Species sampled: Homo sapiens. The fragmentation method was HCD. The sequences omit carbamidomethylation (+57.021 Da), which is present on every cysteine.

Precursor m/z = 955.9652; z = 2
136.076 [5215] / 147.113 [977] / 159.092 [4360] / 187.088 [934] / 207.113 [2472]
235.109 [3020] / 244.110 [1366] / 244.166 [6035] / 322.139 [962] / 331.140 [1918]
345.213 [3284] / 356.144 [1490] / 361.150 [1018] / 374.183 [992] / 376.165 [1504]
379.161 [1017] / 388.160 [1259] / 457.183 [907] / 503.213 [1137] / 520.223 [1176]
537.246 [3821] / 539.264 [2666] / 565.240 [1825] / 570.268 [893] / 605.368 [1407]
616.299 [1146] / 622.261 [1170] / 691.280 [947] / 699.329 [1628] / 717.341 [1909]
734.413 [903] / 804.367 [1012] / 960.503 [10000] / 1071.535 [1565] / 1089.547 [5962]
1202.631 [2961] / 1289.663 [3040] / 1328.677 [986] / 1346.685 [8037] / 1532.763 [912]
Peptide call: YASGWGSIEPEEFLTPK
P(correct): 99%
Close rivals: n/a
Precursor error: +3.2 ppm | Bonds covered: 13 of 16 | Source protein: Prostate-specific antigen (KLK3, P07288) | Location: 153-169 | Protein's organism: Homo sapiens | Precursor neutral mass: 1909.916 Da
Annotated peaks: 136.076 (imm. Y), 147.113 (y1), 159.092 (imm. W), 207.113 (a2), 235.109 (b2), 244.110 (int. GW), 244.166 (y2), 322.139 (b3), 331.140 (int. SGW), 345.213 (y3), 356.144 (int. EPE), 361.150 (b4-H2O), 379.161 (b4), 388.160 (int. SGWG), 503.213 (int. PEEF), 537.246 (a5), 565.240 (b5), 605.368 (y5), 616.299 (int. PEEFL), 622.261 (b6), 691.280 (b7-H2O), 717.341 (int. PEEFLT), 734.413 (y6), 804.367 (b8-H2O), 960.503 (y8), 1071.535 (y9-H2O), 1089.547 (y9), 1202.631 (y10), 1289.663 (y11), 1328.677 (y12-H2O), 1346.685 (y12), 1532.763 (y13)